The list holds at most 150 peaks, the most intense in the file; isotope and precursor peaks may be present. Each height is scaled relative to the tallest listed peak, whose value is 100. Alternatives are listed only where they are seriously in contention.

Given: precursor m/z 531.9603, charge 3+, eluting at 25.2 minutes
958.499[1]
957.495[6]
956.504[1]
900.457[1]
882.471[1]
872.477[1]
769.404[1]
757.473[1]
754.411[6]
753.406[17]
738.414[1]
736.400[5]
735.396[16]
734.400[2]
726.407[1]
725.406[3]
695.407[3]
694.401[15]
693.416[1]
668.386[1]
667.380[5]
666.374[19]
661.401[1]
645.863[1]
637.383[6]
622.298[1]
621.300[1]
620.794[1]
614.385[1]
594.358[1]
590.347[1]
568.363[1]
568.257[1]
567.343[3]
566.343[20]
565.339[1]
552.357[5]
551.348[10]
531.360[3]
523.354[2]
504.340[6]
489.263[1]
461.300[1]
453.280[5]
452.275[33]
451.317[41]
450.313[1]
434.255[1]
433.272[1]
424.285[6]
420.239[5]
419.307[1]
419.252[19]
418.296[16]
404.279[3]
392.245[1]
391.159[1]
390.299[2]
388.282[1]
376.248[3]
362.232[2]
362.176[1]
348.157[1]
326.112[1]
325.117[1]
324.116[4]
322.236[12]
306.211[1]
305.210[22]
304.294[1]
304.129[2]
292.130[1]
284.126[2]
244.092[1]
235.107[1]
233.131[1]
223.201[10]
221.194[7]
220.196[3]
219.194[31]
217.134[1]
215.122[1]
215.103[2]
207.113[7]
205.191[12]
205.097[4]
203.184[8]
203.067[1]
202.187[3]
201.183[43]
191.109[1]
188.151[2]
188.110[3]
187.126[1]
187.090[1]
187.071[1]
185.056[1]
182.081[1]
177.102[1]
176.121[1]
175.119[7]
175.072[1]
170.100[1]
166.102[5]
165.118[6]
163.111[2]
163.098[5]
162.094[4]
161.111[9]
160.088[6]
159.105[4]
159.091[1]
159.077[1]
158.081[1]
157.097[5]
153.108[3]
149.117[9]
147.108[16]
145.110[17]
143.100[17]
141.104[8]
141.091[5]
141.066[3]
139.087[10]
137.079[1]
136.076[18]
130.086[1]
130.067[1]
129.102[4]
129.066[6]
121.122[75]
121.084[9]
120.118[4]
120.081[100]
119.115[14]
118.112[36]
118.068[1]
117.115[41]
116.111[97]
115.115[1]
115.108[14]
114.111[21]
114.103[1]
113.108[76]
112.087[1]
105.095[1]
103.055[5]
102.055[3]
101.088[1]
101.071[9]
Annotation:
116.111,reporter ion
113.108,reporter ion
121.122,reporter ion
451.317,y1
117.115,reporter ion
118.112,reporter ion
452.275,b1
305.210,cleaved tag
114.111,reporter ion
566.343,y2
666.374,b3
753.406,b4
735.396,b4-H2O
694.401,y4
119.115,reporter ion
115.108,reporter ion
551.348,b2
424.285,a1
754.411,b4 isotope
637.383,y3
957.495,b6
667.380,b3 isotope
736.400,b4-H2O isotope
453.280,b1 isotope
120.118,reporter ion
725.406,a4
695.407,y4 isotope
567.343,y2 isotope
523.354,a2
882.471,b5-H2O
115.115,reporter ion
958.499,b6 isotope
306.211,cleaved tag isotope
114.103,reporter ion
244.092,int. GAD
668.386,b3 2nd isotope
292.130,int. SFG
726.407,a4 isotope
391.159,int. FGAD
Candidate: (itraq8)-FVDSFGADK(itraq8) - 99%
Molecular formula: C59[13C]14H112N16[15N]2O21 | Mass error: -4.3 ppm | Intensity explained: 52% | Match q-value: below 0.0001 | Observed mass: 1592.859 Da

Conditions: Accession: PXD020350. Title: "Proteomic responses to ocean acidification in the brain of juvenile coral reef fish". Organism: Acanthochromis polyacanthus. Recorded for this sample: material: whole brain; time: juvenile, 5 weeks old; extract: protein, tryptic peptides, SCX fractionated; mixed channels: control and elevated CO2 (short-term, long-term, inter-generational) for sensitive and tolerant parental phenotypes. The digesting enzyme was trypsin. What were the spectra measured on? Q Exactive HF.